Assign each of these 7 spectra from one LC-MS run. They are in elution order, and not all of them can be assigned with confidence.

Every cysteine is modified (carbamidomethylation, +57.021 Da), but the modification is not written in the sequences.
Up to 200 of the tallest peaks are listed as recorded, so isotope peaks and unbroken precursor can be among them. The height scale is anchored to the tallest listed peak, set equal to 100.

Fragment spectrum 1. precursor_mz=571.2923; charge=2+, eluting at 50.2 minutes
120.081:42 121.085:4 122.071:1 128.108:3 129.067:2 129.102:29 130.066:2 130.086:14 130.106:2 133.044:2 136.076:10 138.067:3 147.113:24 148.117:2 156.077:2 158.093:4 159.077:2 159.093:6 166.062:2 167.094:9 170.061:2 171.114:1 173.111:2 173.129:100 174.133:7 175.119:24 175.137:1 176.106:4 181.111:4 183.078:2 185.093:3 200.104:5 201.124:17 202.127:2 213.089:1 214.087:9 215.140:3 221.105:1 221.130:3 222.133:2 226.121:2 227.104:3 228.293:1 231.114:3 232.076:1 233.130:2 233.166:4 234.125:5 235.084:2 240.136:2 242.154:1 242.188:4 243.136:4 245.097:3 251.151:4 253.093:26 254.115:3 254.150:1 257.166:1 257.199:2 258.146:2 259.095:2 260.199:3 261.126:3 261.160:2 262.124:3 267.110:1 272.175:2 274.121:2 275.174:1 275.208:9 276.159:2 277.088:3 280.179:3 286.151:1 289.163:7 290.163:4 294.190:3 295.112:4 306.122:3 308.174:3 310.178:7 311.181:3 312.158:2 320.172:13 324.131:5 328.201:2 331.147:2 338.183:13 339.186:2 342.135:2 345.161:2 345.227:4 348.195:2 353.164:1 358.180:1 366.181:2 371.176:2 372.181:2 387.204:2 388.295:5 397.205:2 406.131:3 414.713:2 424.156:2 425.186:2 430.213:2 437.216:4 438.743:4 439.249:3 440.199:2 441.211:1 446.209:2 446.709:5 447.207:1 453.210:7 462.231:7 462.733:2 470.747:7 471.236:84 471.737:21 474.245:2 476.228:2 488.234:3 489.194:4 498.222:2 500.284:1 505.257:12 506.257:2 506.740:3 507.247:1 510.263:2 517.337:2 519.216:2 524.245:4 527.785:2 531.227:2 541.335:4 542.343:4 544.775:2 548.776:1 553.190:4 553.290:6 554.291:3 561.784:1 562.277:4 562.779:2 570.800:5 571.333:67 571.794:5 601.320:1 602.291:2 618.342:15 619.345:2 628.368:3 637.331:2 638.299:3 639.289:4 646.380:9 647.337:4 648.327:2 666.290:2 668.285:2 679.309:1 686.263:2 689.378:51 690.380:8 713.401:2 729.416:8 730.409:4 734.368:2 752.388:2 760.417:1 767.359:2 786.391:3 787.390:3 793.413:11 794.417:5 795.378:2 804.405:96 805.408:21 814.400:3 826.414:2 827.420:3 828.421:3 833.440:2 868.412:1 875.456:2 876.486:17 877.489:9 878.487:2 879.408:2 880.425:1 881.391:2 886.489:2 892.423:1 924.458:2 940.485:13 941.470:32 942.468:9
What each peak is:
ion	m/z
y1+ +R	175.119
y3+ +AV	345.227
y4+ +C	505.257
y5+ +L	618.342
y6+ +A	689.378
y7+ +D	804.405
y8+ +H	941.470
y8++	471.236
b2+ +SL	201.124
b3+ +H	338.183
b4+ +D	453.210
b5+ +A	524.245
b6+ +L	637.331
y1-NH3+	158.093
y3-NH3+	328.201
y4-NH3+	488.234
y5-NH3+	601.320
y7-H2O+	786.391
y8-H2O++	462.231
b3-H2O+	320.172
a2+	173.129
int. AV	171.114
int. CA	232.076
int. LH	251.151
int. HD	253.093
int. LC	274.121
int. HDA	324.131
int. CAV	331.147
int. ALC	345.161
int. LHD	366.181
int. LHDA	437.216
imm(C(cam))	133.044
a2+ isotope	174.133
a2+ 2nd isotope	175.137
b2+ isotope	202.127
b3+ isotope	339.186
y8-H2O++ isotope	462.733
y8++ isotope	471.737
y4+ isotope	506.257
y5+ isotope	619.345
y6+ isotope	690.380
y7+ isotope	805.408
y8+ isotope	942.468
Candidates: {"SLHDALCAVR": "almost certain, 99%"}

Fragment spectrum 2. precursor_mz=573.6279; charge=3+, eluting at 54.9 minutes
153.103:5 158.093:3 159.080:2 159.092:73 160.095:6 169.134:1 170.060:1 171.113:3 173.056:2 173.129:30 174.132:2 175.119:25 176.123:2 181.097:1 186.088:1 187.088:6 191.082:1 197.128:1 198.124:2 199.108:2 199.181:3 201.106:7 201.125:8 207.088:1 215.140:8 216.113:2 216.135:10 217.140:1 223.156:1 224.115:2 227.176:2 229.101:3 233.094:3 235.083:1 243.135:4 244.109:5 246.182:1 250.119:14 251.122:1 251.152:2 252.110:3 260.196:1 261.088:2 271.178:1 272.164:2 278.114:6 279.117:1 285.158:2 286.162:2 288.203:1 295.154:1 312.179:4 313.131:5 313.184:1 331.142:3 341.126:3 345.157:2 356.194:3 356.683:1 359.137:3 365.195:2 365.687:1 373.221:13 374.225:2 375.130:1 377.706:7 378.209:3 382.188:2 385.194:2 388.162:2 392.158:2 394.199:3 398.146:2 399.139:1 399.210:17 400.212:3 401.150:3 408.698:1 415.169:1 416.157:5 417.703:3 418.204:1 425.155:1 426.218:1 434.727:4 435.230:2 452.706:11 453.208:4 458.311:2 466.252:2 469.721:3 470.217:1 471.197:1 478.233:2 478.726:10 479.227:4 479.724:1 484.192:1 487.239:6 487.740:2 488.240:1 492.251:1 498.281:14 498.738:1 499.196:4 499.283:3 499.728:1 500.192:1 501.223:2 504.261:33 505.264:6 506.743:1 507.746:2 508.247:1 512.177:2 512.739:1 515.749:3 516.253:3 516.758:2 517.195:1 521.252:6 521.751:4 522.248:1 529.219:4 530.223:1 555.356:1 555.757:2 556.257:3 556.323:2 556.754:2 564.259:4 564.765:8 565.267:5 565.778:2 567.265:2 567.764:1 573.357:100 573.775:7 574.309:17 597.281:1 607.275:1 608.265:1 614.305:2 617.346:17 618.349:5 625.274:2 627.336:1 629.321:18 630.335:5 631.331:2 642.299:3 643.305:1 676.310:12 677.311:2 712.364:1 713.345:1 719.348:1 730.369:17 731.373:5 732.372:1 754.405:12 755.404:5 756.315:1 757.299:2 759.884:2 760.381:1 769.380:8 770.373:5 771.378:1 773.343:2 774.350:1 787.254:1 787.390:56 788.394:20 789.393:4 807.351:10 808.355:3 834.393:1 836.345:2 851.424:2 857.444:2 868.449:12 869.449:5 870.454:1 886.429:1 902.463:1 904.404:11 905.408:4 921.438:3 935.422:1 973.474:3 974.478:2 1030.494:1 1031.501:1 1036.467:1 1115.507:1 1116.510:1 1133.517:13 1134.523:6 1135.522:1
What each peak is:
ion	m/z
y2+ +VK	246.182
y4+ +DM	492.251
y5+ +D	607.275
y7+ +ND	836.345
y8+ +V	935.422
y9+ +T	1036.467
y10+ +P	1133.517
y10++	567.265
y14++	759.884
b2+ +SL	201.125
b3+ +A	272.164
b12++	614.305
y10-H2O+	1115.507
y10-NH3+	1116.510
a2+	173.129
a2+ isotope	174.132
y10++ isotope	567.764
y14++ isotope	760.381
y10+ isotope	1134.523
y10+ 2nd isotope	1135.522
Candidates: {"SLAVSKPTVNDDDMVK": "more likely than not, 80%", "none of these": "less likely, 20%"}

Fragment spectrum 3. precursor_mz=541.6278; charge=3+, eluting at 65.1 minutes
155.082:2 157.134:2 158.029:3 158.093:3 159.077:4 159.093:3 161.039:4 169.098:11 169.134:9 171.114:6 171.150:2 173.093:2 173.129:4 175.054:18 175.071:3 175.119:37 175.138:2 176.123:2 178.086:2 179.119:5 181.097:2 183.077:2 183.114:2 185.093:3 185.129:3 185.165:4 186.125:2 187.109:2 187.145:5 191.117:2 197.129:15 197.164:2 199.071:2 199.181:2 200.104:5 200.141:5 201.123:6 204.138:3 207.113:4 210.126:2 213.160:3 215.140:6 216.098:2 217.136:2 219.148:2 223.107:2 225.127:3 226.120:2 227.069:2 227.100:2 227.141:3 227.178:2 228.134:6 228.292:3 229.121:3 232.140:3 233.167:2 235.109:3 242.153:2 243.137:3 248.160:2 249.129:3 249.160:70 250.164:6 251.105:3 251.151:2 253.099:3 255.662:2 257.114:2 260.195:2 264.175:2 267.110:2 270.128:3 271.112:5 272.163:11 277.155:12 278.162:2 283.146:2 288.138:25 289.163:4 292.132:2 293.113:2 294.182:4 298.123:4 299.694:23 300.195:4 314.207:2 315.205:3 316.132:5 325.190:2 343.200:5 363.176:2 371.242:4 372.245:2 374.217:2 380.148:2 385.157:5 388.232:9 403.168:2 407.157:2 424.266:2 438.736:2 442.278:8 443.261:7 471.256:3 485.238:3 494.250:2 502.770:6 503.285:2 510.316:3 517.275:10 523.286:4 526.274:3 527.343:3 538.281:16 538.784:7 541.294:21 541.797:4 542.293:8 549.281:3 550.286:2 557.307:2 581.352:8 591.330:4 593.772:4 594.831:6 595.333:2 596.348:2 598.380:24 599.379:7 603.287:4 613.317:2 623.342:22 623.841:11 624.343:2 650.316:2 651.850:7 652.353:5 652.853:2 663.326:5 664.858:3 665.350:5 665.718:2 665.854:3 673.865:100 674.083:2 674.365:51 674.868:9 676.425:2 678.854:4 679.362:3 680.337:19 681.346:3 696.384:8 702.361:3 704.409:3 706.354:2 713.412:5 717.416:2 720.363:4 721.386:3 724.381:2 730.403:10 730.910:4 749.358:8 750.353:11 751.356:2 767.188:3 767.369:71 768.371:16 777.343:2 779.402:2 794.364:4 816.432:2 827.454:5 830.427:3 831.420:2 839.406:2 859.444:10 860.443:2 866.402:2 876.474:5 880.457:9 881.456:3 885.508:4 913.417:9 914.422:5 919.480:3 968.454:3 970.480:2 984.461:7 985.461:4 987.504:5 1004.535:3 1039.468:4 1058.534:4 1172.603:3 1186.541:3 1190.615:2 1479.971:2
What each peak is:
ion	m/z
y1+ +R	175.119
y4+ +PVR	527.343
y4++	264.175
y5+ +A	598.380
y5++	299.694
y6+ +D	713.412
y7+ +Y	876.474
y7++	438.736
y8+ +Q	1004.535
y8++	502.770
y9++ +A	538.281
y10++ +L	594.831
y11++ +G	623.342
y12++ +T	673.865
y13++ +I	730.403
b2+ +YI	277.155
y1-NH3+	158.093
y4-NH3+	510.316
y4-NH3++	255.662
y5-NH3+	581.352
y6-NH3+	696.384
y7-NH3+	859.444
y8-NH3+	987.504
y8-NH3++	494.250
y9-NH3+	1058.534
y12-H2O++	664.858
y12-NH3++	665.350
a2+	249.160
int. LA-CO	157.134
int. TG	159.077
int. AP	169.098
int. PV-CO	169.134
int. GL	171.114
int. LA	185.129
int. IT-CO	187.145
int. PV	197.129
int. AQ	200.104
int. IT	215.140
int. GLA	242.153
int. ITG	272.163
int. QY	292.132
int. TGLA	343.200
int. QYD	407.157
int. APVR	424.266
y1+ isotope	176.123
a2+ isotope	250.164
y5++ isotope	300.195
y9++ isotope	538.784
y10++ isotope	595.333
y5+ isotope	599.379
y11++ isotope	623.841
y11++ 2nd isotope	624.343
y12-NH3++ isotope	665.854
y12++ isotope	674.365
y12++ 2nd isotope	674.868
y13++ isotope	730.910
y7-NH3+ isotope	860.443
Candidates: {"YITGLAQYDAPVRR": "almost certain, 99%"}
Likely co-fragmented peptide: GAPVIFAEDEEYKR (3+), giving b3+ 226.120, b4+ 325.190, y8+ 1039.468, y9+ 1186.541

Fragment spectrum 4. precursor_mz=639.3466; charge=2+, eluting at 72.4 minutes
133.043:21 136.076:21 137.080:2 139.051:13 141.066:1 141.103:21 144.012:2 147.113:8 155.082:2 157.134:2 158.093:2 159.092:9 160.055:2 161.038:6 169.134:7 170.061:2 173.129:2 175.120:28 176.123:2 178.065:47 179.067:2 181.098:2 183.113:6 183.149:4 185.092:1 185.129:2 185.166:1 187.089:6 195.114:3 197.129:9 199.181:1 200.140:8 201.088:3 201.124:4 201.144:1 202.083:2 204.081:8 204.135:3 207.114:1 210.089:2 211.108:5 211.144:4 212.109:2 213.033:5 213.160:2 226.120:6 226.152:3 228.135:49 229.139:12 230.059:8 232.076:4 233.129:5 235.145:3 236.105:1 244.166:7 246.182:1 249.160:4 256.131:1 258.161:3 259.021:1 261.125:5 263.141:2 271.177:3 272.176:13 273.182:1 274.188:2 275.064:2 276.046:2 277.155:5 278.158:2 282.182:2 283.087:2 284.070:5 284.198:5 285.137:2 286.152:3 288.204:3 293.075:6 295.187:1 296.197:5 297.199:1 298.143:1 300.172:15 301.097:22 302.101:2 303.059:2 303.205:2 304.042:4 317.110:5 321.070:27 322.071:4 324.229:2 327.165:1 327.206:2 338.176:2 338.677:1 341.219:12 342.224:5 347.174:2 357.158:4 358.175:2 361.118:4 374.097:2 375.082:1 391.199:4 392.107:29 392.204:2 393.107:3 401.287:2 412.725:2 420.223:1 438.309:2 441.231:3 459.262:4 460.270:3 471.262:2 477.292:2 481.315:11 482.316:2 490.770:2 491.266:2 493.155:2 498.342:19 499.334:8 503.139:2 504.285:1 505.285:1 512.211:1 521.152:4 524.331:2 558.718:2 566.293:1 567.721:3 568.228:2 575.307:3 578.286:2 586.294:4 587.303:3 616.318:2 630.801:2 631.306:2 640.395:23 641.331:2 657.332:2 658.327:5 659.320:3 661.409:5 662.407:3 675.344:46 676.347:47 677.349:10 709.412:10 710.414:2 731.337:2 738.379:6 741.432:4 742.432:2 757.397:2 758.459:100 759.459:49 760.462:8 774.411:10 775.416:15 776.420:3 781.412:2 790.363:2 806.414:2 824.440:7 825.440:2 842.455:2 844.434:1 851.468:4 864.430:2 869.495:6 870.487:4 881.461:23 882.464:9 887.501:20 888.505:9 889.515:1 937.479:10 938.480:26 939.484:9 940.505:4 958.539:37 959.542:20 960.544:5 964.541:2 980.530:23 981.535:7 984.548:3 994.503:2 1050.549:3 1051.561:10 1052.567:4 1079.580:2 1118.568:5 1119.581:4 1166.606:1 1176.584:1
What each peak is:
ion	m/z
y1+ +R	175.120
y4+ +ASS	420.223
y6+ +SA	578.286
y7+ +P	675.344
y7++	338.176
y8+ +V	774.411
y9+ +Y	937.479
y10+ +I	1050.549
b2+ +LN	228.135
b3+ +I	341.219
b4+ +Y	504.285
y1-NH3+	158.093
y7-H2O+	657.332
b2-NH3+	211.108
a2+	200.140
imm(Y)	136.076
imm(Y) isotope	137.080
y1+ isotope	176.123
a2+ isotope	201.144
b2-NH3+ isotope	212.109
b2+ isotope	229.139
y7++ isotope	338.677
b3+ isotope	342.224
Candidates: {"LNIYVPSAASSR": "almost certain, 99%"}
Likely co-fragmented peptide: CCAEPYPLLR (2+), giving y2+ 288.204, b2+ 321.070, b3+ 392.107, y3+ 401.287, y4+ 498.342, b4+ 521.152, y5+ 661.409, y6+ 758.459, y7+ 887.501, y8+ 958.539, y9+ 1118.568

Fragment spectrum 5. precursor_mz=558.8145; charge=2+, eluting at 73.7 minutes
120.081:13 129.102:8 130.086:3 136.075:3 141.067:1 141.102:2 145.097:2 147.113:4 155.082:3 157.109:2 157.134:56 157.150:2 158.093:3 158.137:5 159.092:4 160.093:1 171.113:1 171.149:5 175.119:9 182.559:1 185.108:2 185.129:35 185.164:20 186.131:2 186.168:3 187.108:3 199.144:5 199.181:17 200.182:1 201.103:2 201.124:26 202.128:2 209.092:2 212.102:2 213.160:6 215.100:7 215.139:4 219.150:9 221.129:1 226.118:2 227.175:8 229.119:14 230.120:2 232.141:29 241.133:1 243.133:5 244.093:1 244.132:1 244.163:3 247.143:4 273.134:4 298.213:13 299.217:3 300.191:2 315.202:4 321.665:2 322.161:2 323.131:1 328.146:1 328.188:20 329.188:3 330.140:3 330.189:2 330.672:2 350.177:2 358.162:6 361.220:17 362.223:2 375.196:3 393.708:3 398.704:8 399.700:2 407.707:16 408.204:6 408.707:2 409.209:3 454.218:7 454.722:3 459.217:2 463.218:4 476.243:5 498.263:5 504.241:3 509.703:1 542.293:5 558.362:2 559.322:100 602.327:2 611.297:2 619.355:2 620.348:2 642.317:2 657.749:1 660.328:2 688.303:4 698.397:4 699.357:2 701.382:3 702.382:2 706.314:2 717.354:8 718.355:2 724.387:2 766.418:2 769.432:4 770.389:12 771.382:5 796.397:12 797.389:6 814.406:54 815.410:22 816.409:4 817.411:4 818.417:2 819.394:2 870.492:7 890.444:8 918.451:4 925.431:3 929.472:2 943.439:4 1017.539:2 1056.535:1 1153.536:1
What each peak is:
ion	m/z
y1+ +K	147.113
y6+	698.397
y7+ +A	769.432
y9+ +FT	1017.539
b2+ +VF	247.143
y1-H2O+	129.102
y1-NH3+	130.086
a2+	219.150
imm(F)	120.081
Candidates: {"VFTAGPFHLK": "highly likely, 90%"}

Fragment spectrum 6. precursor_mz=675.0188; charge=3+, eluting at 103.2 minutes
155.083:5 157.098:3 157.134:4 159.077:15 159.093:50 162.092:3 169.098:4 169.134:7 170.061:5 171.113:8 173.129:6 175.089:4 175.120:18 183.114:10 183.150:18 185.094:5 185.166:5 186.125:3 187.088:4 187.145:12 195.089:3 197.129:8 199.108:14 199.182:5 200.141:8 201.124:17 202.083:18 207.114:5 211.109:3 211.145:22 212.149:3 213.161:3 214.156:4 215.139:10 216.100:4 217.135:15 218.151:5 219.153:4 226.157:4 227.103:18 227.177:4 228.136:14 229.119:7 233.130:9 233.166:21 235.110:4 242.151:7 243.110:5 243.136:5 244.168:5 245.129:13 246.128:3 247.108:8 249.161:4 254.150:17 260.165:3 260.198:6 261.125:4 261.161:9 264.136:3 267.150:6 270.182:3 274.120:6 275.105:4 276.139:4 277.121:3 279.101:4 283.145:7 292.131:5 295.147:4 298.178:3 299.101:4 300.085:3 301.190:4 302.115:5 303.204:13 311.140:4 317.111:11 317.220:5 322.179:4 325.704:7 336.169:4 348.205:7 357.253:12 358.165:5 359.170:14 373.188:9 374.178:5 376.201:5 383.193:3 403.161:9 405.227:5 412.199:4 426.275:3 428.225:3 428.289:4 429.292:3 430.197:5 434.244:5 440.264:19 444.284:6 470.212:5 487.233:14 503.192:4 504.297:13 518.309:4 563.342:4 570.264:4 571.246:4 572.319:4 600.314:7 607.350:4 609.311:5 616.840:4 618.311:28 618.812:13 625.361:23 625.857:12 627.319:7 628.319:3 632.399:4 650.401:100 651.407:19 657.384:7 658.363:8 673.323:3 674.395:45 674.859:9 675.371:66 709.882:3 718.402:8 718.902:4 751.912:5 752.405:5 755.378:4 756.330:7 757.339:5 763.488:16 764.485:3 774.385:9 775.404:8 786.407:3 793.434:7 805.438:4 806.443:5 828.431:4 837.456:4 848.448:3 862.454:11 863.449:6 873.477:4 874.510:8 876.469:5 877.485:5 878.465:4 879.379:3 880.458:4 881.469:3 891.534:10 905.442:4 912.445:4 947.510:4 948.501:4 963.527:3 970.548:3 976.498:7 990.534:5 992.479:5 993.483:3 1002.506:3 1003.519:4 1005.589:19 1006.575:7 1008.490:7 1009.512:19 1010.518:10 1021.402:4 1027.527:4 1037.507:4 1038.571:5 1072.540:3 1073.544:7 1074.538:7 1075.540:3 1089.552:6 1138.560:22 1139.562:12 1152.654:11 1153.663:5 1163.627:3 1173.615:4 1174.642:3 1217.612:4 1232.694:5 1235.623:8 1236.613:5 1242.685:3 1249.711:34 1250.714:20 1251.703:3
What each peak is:
ion	m/z
y3+ +GVK	303.204
y4+ +H	440.264
y6+ +PL	650.401
y6++	325.704
y7+ +I	763.488
y9+ +NQ	1005.589
y10+ +F	1152.654
y11+ +P	1249.711
y11++	625.361
y12++ +W	718.402
b2+ +GT	159.077
y11-NH3+	1232.694
y11-NH3++	616.840
y12-NH3++	709.882
b3-H2O+	254.150
b7-H2O+	756.330
a3+	244.168
int. NSD-H2O	299.101
int. NSD	317.111
int. PLH	348.205
int. PFN	359.170
int. PLHG	405.227
int. LNSD	430.197
int. PFNQ	487.233
int. NSDW	503.192
int. PLHGV	504.297
int. PFNQI	600.314
imm(W)	159.093
y11++ isotope	625.857
y6+ isotope	651.407
y12++ isotope	718.902
b7-H2O+ isotope	757.339
y7+ isotope	764.485
y10+ isotope	1153.663
y11+ isotope	1250.714
Candidates: {"GTLNSDWPFNQIPLHGVK": "almost certain, 99%"}

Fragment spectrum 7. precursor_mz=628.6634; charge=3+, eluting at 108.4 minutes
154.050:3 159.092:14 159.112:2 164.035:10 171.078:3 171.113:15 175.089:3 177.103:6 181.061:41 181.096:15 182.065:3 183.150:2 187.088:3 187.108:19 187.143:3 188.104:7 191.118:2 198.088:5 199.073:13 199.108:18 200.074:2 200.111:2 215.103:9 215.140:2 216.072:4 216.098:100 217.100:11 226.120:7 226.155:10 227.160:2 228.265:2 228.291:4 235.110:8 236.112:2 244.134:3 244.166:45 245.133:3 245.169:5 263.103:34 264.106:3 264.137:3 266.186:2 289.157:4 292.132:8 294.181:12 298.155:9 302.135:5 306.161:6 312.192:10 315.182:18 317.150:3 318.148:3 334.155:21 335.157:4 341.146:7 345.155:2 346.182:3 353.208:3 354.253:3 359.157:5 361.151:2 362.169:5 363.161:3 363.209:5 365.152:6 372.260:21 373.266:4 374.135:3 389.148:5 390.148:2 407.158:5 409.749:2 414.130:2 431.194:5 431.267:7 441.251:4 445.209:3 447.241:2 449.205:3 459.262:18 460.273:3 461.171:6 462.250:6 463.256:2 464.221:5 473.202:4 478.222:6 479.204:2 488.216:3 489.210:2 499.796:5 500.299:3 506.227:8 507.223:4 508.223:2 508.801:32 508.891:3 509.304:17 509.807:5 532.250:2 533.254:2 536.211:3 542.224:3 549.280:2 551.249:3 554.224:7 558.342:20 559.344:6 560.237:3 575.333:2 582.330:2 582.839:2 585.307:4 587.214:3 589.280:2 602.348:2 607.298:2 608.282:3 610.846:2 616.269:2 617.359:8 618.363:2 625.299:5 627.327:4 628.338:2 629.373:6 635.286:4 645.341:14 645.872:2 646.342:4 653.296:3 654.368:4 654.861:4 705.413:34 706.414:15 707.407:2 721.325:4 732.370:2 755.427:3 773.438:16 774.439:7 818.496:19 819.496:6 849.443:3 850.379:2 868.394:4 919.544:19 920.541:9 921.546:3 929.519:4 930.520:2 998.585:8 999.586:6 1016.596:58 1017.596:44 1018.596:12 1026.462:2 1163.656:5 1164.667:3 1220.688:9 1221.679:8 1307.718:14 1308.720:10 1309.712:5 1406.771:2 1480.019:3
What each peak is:
ion	m/z
y2+ +PK	244.166
y3+ +K	372.260
y4+ +W	558.342
y5+ +F	705.413
y5++	353.208
y6+ +I	818.496
y6++	409.749
y7+ +T	919.544
y7++	460.273
y8+ +P	1016.596
y8++	508.801
y9+ +F	1163.656
y9++	582.330
y10+ +G	1220.688
y10++	610.846
y11+ +S	1307.718
y11++	654.368
b2+ +SQ	216.098
b7+	721.325
b8+ +F	868.394
y2-H2O+	226.155
y3-H2O+	354.253
y8-H2O+	998.585
y8-H2O++	499.796
b2-H2O+	198.088
b2-NH3+	199.073
b3-H2O+	345.155
b4-NH3+	461.171
b5-NH3+	560.237
b8-H2O+	850.379
a2+	188.104
int. VS-CO	159.112
int. PT-CO	171.113
int. PT-H2O	181.096
int. VS	187.108
int. TI-CO	187.143
int. PT	199.108
int. DV	215.103
int. TI	215.140
int. FD-CO	235.110
int. FD	263.103
int. SGF	292.132
int. PTI-H2O	294.181
int. DVS	302.135
int. FW-CO	306.161
int. PTI	312.192
int. WK	315.182
int. FW	334.155
int. DVSG	359.157
int. FDV	362.169
int. IFW	447.241
int. FDVS	449.205
int. FPTI	459.262
int. FWK	462.250
int. IFWK	575.333
int. PTIFW	645.341
int. PTIFWK	773.438
imm(W)	159.092
int. PT isotope	200.111
b2+ isotope	217.100
y2-H2O+ isotope	227.160
int. FD-CO isotope	236.112
y2+ isotope	245.169
int. FD isotope	264.106
int. FW isotope	335.157
y3+ isotope	373.266
int. FWK isotope	463.256
y8-H2O++ isotope	500.299
y8++ isotope	509.304
y8++ 2nd isotope	509.807
y4+ isotope	559.344
int. PTIFW isotope	646.342
y5+ isotope	706.414
int. PTIFWK isotope	774.439
y6+ isotope	819.496
y7+ isotope	920.541
y7+ 2nd isotope	921.546
y8-H2O+ isotope	999.586
y8+ isotope	1017.596
y8+ 2nd isotope	1018.596
y9+ isotope	1164.667
y11+ isotope	1308.720
y11+ 2nd isotope	1309.712
Candidates: {"SQFDVSGFPTIFWKPK": "almost certain, 99%"}

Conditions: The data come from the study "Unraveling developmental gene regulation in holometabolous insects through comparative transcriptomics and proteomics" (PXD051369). The sample derives from Bombyx mori. Sample conditions: material: whole animal; time: pupa, day 3 post-pupation; stage: pupa. Proteins were digested with trypsin. Run on Orbitrap Exploris 480, fragmented with HCD.